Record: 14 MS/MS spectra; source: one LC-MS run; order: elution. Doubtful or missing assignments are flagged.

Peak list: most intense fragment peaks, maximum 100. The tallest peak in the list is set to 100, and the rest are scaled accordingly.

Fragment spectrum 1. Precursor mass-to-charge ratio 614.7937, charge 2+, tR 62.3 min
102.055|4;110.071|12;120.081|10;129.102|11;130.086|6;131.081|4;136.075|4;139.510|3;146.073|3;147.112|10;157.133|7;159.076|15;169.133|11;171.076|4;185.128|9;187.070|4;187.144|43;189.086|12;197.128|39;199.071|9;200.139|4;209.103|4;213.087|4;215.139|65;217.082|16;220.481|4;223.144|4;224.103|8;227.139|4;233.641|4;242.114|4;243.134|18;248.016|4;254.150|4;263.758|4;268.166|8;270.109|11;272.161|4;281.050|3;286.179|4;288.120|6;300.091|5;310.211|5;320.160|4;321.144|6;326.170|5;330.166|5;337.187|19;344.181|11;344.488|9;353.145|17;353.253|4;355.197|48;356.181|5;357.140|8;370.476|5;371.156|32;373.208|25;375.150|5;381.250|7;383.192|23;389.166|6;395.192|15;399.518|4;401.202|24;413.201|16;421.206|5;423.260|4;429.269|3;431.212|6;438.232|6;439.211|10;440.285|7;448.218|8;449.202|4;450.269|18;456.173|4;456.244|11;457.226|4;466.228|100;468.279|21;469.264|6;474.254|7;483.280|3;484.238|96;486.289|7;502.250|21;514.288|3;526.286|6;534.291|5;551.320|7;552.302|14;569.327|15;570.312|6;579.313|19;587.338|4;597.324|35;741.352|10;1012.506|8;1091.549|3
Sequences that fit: unassigned

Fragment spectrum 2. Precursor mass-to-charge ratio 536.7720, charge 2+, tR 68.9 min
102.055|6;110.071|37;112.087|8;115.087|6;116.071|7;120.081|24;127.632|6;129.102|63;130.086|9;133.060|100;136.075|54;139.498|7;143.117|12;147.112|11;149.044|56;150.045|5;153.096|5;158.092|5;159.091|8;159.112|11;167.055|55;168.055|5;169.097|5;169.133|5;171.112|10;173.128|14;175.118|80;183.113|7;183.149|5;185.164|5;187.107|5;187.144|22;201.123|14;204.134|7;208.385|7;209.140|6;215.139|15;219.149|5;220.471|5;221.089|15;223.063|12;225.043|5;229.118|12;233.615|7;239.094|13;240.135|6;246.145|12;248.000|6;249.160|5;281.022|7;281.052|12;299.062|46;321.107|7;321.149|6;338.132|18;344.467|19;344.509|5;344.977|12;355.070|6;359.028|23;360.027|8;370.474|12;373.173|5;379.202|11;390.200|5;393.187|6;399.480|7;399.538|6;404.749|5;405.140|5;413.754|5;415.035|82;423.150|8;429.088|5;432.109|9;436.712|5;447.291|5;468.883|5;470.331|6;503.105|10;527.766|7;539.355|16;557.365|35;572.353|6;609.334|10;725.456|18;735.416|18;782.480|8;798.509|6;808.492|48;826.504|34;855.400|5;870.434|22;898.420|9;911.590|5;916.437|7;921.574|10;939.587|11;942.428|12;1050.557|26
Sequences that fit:
1. LSDYGVQLR + a sodium ion in place of a proton (+21.982 Da) (site open) (confidence 90%)
Annotated peaks: 112.087 immonium R-NH3, 136.075 immonium Y, 158.092 y1-NH3, 173.128 a2, 175.118 y1, 183.113 b2-H2O, 201.123 b2, 338.132 b3, 436.712 y7 2+, 527.766 parent-H2O 2+, 572.353 y5, 735.416 y6, 855.400 y7-NH3, 870.434 a8, 898.420 b8, 942.428 y8-NH3

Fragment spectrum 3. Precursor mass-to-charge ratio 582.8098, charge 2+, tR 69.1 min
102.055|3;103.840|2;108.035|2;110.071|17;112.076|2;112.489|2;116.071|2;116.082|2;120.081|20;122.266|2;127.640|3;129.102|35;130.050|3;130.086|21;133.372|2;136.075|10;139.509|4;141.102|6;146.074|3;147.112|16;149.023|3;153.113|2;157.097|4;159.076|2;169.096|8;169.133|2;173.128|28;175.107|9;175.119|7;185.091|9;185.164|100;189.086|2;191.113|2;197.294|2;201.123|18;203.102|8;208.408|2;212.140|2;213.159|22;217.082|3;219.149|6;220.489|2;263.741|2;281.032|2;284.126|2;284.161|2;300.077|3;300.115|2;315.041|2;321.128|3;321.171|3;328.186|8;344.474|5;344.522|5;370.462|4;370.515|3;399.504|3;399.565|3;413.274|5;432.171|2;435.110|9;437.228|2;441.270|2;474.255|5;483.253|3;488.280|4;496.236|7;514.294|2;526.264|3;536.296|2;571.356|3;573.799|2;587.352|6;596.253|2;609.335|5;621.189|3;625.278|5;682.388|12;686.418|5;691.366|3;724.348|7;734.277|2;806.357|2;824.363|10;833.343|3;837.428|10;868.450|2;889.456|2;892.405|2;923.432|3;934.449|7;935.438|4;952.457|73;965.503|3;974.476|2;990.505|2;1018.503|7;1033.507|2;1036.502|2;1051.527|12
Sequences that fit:
1. LVDIVEPTEK + a sodium ion in place of a proton (+21.982 Da) (site open) (confidence 90%)
Annotated peaks: 102.055 immonium E, 129.102 y1-H2O, 130.086 y1-NH3, 147.112 y1, 185.164 a2, 213.159 b2, 328.186 b3, 413.274 a4, 441.270 b4, 474.255 y4, 526.264 y9 2+, 573.799 parent-H2O 2+, 625.278 y5, 691.366 b6, 724.348 y6, 837.428 y7, 889.456 b8, 934.449 y8-H2O, 935.438 y8-NH3, 952.457 y8, 990.505 a9, 1018.503 b9, 1033.507 y9-H2O, 1051.527 y9

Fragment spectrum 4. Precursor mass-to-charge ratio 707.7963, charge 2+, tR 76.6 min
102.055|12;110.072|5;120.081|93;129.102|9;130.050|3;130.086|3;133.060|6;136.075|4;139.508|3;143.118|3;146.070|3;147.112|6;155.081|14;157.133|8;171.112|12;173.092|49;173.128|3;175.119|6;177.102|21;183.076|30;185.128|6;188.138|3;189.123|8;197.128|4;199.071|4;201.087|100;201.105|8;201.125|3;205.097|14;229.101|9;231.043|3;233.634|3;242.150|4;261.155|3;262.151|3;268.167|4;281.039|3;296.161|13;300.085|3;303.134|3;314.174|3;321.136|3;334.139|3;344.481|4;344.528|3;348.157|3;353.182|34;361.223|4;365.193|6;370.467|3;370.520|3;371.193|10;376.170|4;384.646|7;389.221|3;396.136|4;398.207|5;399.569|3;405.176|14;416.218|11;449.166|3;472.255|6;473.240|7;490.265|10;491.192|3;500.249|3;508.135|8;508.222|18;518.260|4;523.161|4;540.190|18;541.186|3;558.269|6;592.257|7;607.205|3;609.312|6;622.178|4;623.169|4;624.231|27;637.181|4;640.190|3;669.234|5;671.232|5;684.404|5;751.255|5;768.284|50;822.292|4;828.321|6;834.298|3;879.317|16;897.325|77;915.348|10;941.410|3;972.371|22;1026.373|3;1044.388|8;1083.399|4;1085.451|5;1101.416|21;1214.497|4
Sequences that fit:
1. EALGFPMC(+305.07)NK (confidence 90%)
Intensity explained: 58%
Annotated peaks: 102.055 a1, 120.081 immonium F, 129.102 y1-H2O, 130.086 y1-NH3, 143.118 internal LG-CO, 147.112 y1, 157.133 internal AL-CO, 171.112 internal LG, 173.092 a2, 177.102 internal GF-CO, 183.076 b2-H2O, 185.128 internal AL, 201.087 b2, 201.105 internal PM-CO, 205.097 internal GF, 229.101 internal PM, 242.150 internal ALG, 261.155 y2, 296.161 b3-H2O, 314.174 b3, 353.182 b4-H2O, 371.193 b4, 376.170 internal FPM, 389.221 internal ALGF, 449.166 y5 2+, 490.265 a5, 500.249 b5-H2O, 518.260 b5, 637.181 internal PMC(+305.07), 669.234 y3, 897.325 y5, 1044.388 y6, 1101.416 y7, 1214.497 y8

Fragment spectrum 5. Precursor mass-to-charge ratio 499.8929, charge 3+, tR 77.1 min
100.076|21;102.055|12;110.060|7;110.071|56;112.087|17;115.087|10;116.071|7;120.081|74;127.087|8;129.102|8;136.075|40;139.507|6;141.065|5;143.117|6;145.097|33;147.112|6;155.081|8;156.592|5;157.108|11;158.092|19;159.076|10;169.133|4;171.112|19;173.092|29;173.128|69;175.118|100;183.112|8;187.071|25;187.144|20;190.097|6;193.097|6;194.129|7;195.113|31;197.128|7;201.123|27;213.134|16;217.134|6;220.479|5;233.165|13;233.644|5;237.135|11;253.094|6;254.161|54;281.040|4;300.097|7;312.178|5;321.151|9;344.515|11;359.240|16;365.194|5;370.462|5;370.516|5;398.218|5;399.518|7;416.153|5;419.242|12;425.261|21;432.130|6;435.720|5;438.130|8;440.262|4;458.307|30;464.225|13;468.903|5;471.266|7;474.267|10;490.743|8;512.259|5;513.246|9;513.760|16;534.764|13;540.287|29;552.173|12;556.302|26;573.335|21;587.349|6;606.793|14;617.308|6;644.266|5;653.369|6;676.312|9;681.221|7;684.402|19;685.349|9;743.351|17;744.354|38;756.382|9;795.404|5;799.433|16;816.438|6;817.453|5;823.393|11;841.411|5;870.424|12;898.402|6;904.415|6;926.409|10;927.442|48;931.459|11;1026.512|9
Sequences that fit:
1. VRENEPFDVALR with an iron(III) ion in place of three protons (+52.911 Da) (unlocalised) (confidence 90%)
Annotated peaks: 102.055 immonium E, 112.087 immonium R-NH3, 120.081 b2-NH3 2+, 157.108 y1-H2O, 158.092 y1-NH3, 175.118 y1, 359.240 y3, 438.130 b3, 458.307 y4, 552.173 b4, 556.302 y5-NH3, 573.335 y5, 681.221 b5, 817.453 y7

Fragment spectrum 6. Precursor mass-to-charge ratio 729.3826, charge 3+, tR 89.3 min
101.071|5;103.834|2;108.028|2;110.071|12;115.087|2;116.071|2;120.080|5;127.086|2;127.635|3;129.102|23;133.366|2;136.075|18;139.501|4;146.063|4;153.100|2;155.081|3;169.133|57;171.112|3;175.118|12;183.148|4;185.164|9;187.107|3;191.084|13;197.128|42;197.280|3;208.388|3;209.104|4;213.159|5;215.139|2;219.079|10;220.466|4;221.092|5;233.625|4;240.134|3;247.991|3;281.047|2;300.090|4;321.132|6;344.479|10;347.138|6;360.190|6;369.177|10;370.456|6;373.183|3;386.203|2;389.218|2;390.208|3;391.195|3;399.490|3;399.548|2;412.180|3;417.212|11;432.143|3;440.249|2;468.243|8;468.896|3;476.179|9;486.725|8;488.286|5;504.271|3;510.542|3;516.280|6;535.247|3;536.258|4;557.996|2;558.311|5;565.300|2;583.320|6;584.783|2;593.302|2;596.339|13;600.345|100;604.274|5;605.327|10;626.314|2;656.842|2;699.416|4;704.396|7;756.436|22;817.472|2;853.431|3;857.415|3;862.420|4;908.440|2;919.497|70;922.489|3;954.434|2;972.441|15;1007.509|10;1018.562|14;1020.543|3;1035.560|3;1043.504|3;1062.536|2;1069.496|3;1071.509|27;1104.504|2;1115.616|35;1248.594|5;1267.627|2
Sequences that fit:
1. M(+15.99)AQEKPGVDVPVYGVPINTR (confidence 75%)
2. anything else (confidence 25%)
Annotated peaks: 101.071 immonium Q, 136.075 immonium Y, 155.081 b2-CH4SO, 169.133 internal VP-CO, 175.118 y1, 191.084 a2, 197.128 internal VP, 219.079 b2, 221.092 internal YG, 347.138 b3, 360.190 internal PVY, 369.177 internal PGVD, 373.183 y3-NH3, 386.203 internal QEK, 390.208 y3, 412.180 b4-CH4SO, 417.212 internal PVYG, 468.243 internal PGVDV, 476.179 b4, 486.725 b9 2+, 516.280 internal PVYGV, 536.258 b10 2+, 558.311 y10 2+, 565.300 internal PGVDVP, 583.320 y5-NH3, 584.783 b11 2+, 600.345 y5, 604.274 b5, 656.842 y12-NH3 2+, 699.416 y6, 756.436 y7, 857.415 b8, 908.440 b9-CH4SO, 919.497 y8, 954.434 b9-H2O, 972.441 b9, 1007.509 b10-CH4SO, 1018.562 y9, 1071.509 b10, 1115.616 y10, 1267.627 b12

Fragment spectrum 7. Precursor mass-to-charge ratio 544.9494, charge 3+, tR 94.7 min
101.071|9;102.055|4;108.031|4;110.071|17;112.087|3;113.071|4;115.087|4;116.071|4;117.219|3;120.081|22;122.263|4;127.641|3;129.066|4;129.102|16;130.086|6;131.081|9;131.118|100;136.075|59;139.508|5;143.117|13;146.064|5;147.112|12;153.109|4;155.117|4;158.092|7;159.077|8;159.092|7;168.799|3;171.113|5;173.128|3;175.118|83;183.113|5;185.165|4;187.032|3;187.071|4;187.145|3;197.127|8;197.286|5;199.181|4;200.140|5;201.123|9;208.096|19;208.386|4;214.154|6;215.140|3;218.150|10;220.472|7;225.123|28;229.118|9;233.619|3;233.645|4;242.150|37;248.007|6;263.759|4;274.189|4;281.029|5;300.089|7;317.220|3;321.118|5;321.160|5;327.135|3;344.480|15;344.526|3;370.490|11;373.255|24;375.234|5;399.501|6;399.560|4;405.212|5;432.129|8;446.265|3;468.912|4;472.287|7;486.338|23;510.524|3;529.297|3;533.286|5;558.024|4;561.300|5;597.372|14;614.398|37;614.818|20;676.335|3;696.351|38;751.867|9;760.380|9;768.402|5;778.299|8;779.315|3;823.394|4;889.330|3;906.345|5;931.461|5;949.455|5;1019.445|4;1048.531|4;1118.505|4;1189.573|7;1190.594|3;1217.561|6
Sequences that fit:
1. LQYYVNTDQLVVR with a sodium ion in place of a proton (+21.982 Da); the site is not settled (confidence 90%)
Annotated peaks: 101.071 immonium Q, 112.087 immonium R-NH3, 136.075 immonium Y, 158.092 y1-NH3, 175.118 y1, 214.154 a2, 225.123 b2-NH3, 242.150 b2, 274.189 y2, 327.135 internal YY, 373.255 y3, 405.212 b3, 486.338 y4, 533.286 y9 2+, 597.372 y5-NH3, 614.398 y5, 614.818 y10 2+, 696.351 y11 2+, 751.867 y12-NH3 2+, 760.380 y12 2+, 1019.445 b8, 1048.531 y9-NH3

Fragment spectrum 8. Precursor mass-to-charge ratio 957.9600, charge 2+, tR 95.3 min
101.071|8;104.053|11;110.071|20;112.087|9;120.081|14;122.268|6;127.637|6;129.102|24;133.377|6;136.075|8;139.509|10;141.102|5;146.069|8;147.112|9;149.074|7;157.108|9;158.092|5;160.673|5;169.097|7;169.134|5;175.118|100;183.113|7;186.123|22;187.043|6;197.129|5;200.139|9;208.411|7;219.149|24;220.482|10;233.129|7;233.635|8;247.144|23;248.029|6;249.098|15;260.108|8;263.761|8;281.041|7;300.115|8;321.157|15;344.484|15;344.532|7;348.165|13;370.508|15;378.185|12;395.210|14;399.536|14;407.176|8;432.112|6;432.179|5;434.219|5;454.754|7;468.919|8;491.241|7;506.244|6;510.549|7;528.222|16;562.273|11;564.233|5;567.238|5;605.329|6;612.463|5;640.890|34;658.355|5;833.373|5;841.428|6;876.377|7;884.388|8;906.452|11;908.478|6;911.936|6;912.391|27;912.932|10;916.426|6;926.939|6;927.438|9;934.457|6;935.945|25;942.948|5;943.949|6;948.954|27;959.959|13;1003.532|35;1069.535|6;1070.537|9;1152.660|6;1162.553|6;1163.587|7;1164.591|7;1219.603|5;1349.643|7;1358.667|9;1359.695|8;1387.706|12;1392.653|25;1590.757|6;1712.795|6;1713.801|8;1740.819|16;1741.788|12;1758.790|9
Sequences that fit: not identified

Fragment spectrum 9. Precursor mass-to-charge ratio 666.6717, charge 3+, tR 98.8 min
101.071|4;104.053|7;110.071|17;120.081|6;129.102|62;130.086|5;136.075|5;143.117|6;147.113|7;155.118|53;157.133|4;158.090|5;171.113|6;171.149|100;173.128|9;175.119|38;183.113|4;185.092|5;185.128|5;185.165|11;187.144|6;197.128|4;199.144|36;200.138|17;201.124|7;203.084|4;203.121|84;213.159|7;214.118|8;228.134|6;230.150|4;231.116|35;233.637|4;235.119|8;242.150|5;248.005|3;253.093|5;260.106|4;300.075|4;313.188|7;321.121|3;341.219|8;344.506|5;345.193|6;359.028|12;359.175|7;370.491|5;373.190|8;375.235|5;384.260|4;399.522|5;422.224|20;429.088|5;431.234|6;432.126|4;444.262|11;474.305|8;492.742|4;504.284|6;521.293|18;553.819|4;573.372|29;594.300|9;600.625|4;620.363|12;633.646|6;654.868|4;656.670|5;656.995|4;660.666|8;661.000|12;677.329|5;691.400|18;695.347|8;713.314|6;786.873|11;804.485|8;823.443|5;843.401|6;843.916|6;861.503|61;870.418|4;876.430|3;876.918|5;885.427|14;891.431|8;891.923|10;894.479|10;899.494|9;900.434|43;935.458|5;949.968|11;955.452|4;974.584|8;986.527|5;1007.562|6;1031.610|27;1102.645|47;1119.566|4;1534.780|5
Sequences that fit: unknown

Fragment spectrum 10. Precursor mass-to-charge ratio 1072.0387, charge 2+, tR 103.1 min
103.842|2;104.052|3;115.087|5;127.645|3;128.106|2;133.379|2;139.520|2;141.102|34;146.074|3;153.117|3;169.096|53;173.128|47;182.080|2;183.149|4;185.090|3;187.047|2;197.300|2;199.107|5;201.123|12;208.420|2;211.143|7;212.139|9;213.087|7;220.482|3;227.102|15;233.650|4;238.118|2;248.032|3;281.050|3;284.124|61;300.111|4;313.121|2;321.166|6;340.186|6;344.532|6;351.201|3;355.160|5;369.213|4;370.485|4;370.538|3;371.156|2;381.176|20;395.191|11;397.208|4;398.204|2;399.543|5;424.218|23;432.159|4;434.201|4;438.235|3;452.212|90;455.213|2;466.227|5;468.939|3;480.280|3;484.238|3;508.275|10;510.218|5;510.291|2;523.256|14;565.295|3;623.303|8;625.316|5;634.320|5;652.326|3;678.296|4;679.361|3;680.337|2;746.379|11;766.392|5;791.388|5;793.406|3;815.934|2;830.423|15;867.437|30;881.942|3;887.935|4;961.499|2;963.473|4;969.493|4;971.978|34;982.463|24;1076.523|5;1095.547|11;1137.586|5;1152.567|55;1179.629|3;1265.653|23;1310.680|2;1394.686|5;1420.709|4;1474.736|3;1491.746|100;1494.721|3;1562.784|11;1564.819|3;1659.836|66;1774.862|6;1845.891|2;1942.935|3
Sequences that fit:
1. SIPADPAPELGLDTSRPIMY (confidence 99%)
Intensity explained: 82%
Annotated peaks: 104.052 immonium M, 141.102 internal PA-CO, 169.096 internal PA, 173.128 a2, 182.080 y1, 183.149 internal IP-CO, 185.090 internal DP-CO, 199.107 internal PE-CO, 201.123 b2, 211.143 internal IP, 213.087 internal DP, 227.102 internal PE, 284.124 internal PAD, 313.121 y2, 340.186 internal PEL, 351.201 b4-H2O, 355.160 internal ADPA, 369.213 b4, 381.176 internal PADP, 395.191 internal PAPE, 397.208 internal IPAD, 452.212 internal PADPA, 466.227 b5-H2O, 484.238 b5, 508.275 internal PAPEL, 510.291 internal PELGL, 523.256 y4, 565.295 internal PAPELG, 625.316 internal PELGLD, 634.320 b7-H2O, 652.326 b7, 679.361 y5, 746.379 y13 2+, 766.392 y6, 830.423 y15 2+, 867.437 y7, 887.935 y16 2+, 963.473 y18-NH3 2+, 971.978 y18 2+, 982.463 y8, 1095.547 y9, 1152.567 y10, 1265.653 y11, 1394.686 y12, 1491.746 y13, 1562.784 y14, 1659.836 y15, 1774.862 y16, 1845.891 y17, 1942.935 y18

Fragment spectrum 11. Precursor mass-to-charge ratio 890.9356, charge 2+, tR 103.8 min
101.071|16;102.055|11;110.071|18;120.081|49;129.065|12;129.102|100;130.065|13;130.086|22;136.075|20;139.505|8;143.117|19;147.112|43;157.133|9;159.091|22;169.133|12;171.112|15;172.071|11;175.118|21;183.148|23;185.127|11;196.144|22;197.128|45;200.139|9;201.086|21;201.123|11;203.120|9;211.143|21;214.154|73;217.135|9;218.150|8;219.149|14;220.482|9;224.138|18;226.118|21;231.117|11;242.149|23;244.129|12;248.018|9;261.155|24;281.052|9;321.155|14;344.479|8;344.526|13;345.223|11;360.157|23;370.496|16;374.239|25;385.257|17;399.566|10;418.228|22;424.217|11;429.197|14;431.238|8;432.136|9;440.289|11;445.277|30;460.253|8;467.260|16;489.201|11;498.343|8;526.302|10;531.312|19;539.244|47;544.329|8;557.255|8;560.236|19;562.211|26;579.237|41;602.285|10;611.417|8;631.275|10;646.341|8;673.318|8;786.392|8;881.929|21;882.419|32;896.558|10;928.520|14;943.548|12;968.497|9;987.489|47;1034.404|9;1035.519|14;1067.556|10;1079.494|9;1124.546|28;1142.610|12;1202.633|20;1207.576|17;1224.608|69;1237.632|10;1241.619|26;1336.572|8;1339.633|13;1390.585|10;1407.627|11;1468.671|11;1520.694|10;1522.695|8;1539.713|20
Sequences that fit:
1. QLAEDPFNNWVALNK with a sodium ion in place of a proton (+21.982 Da) (unlocalised) (confidence 90%)
Annotated peaks: 101.071 a1, 102.055 immonium E, 120.081 immonium F, 129.102 y1-H2O, 130.086 y1-NH3, 147.112 y1, 159.091 immonium W, 214.154 a2, 224.138 b2-H2O, 242.149 b2, 244.129 y2-NH3, 261.155 y2, 374.239 y3, 424.217 b4-H2O, 445.277 y4, 562.211 b5-NH3, 579.237 b5, 881.929 parent-H2O 2+, 882.419 parent-NH3 2+, 1034.404 b9-NH3, 1202.633 y10, 1339.633 y11, 1390.585 b12-NH3, 1407.627 b12, 1468.671 y12, 1520.694 b13, 1522.695 y13-NH3, 1539.713 y13

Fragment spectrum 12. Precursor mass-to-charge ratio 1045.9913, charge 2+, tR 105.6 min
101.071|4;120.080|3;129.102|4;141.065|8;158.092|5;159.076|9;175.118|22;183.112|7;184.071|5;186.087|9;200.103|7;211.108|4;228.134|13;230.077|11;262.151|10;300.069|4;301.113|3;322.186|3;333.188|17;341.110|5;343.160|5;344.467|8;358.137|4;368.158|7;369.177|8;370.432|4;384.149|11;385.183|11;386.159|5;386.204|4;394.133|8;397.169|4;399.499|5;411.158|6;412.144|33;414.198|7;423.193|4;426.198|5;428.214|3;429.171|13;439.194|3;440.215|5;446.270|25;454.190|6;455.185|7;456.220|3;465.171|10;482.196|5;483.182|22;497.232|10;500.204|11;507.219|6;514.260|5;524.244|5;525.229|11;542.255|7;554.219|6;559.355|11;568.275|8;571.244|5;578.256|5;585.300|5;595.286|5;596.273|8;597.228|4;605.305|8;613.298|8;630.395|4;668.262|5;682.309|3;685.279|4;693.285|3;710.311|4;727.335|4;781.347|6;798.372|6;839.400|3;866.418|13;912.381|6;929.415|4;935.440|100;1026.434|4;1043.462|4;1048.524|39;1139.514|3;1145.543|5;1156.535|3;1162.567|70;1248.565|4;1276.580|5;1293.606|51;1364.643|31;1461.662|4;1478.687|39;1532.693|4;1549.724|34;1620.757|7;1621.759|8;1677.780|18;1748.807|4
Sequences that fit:
1. INN(-17.03)AGAANAM(+15.99)NLCCTALLASR (confidence 35%)
2. anything else (confidence 65%)
Annotated peaks: 158.092 y1-NH3, 175.118 y1, 200.103 internal AGA, 211.108 b2-NH3, 228.134 b2, 262.151 y2, 333.188 y3, 446.270 y4, 507.219 b6-NH3, 524.244 b6, 559.355 y5, 578.256 b7-NH3, 595.286 b7, 630.395 y6, 839.400 y17-H2O 2+, 1293.606 y12-H2O, 1364.643 y13-H2O, 1478.687 y14-H2O, 1549.724 y15-H2O, 1620.757 y16-H2O, 1621.759 y16-NH3, 1677.780 y17-H2O, 1748.807 y18-H2O

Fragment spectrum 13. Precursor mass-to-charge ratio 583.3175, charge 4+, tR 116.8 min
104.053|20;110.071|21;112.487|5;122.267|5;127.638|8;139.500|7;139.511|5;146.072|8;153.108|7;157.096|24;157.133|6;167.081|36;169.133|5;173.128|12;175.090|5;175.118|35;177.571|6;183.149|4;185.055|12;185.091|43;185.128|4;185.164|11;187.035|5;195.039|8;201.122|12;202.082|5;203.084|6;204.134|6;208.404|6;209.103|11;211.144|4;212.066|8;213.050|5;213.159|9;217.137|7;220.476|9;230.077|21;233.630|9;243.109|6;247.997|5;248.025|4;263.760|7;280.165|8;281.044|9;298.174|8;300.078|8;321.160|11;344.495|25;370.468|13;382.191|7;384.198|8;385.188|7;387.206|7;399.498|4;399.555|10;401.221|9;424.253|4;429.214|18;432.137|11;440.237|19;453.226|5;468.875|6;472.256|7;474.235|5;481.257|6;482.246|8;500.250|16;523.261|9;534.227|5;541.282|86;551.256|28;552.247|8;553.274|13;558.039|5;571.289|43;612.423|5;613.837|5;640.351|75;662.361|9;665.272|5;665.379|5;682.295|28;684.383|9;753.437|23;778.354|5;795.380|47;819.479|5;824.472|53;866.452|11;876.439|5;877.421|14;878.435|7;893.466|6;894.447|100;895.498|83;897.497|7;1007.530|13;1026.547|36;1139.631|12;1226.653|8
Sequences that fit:
1. NN(+0.98)IAHMLVLPSLMAAIVTQHR (confidence 75%)
2. N(+0.98)NIAHMLVLPSLMAAIVTQHR (confidence 20%)
Annotated peaks, taking the likeliest candidate: 104.053 immonium M, 110.071 immonium H, 157.096 internal PS-CO, 157.133 internal IA-CO, 167.081 internal PS-H2O, 173.128 internal SL-CO, 175.090 internal MA-CO, 175.118 y1, 183.149 internal LP-CO, 185.091 internal PS, 185.128 internal IA, 185.164 internal LV-CO, 201.122 internal SL, 202.082 a2, 203.084 internal MA, 209.103 internal AH, 211.144 internal LP, 212.066 b2-H2O, 213.050 b2-NH3, 213.159 internal LV, 230.077 b2, 280.165 internal LPS-H2O, 298.174 internal LPS, 382.191 internal HML, 387.206 internal LMAA, 429.214 internal PSLM, 440.237 y3, 453.226 internal IAHM, 481.257 internal HMLV, 500.250 internal PSLMA, 523.261 a5, 534.227 b5-NH3, 541.282 y4, 551.256 b5, 571.289 internal PSLMAA, 613.837 y11 2+, 640.351 y5, 662.361 y12 2+, 665.272 b6-NH3, 682.295 b6, 753.437 y6, 778.354 b7-NH3, 795.380 b7, 824.472 y7, 866.452 a8, 876.439 b8-H2O, 877.421 b8-NH3, 894.447 b8, 1007.530 b9, 1026.547 y9, 1139.631 y10, 1226.653 y11

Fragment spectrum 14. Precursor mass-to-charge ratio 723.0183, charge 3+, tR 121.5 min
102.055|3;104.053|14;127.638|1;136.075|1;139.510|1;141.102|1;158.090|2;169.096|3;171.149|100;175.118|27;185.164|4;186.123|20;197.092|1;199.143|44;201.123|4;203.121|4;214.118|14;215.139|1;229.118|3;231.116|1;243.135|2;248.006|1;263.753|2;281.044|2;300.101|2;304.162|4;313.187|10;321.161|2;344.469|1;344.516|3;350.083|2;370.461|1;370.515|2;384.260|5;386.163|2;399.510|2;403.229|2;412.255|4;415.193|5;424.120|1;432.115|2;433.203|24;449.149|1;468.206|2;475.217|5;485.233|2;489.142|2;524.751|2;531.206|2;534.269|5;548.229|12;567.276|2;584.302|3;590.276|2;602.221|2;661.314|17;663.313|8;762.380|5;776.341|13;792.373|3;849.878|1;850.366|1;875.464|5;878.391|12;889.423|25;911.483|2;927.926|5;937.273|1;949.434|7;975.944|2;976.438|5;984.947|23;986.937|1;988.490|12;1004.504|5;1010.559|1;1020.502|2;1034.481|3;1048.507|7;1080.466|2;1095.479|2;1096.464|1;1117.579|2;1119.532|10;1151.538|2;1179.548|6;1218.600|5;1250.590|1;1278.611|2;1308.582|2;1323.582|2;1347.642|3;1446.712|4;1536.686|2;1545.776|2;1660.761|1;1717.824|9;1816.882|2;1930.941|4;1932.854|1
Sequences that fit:
1. VVNVGDVVEVMVLDIDEER with a potassium ion in place of a proton (+37.956 Da) (unlocalised) (confidence 90%)
Annotated peaks: 102.055 immonium E, 104.053 immonium M, 158.090 y1-NH3, 171.149 a2, 175.118 y1, 186.123 internal VN-CO, 199.143 b2, 201.123 internal VE-CO, 203.121 internal VM-CO, 214.118 internal VN, 229.118 internal VE, 231.116 internal VM, 304.162 y2, 313.187 b3, 384.260 a4, 412.255 b4, 415.193 y3-H2O, 424.120 internal NVGD(+37.96), 433.203 y3, 531.206 y4-NH3, 548.229 y4, 661.314 y5, 776.341 y6, 849.878 y14 2+, 878.391 y15 2+, 889.423 y7, 927.926 y16 2+, 949.434 b9, 975.944 y17-H2O 2+, 976.438 y17-NH3 2+, 984.947 y17 2+, 988.490 y8, 1020.502 a10, 1034.481 y18 2+, 1048.507 b10, 1119.532 y9, 1179.548 b11, 1218.600 y10, 1278.611 b12, 1347.642 y11, 1446.712 y12, 1545.776 y13, 1717.824 b16-NH3

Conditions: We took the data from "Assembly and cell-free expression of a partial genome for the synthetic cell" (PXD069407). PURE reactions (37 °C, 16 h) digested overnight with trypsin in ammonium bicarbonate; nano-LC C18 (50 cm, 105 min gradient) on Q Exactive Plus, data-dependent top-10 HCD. Conditions of this sample: material: cell-free expression reaction (PURE system); time: 16 h at 37 °C; extract: tryptic digest. Proteins were cut into peptides with trypsin.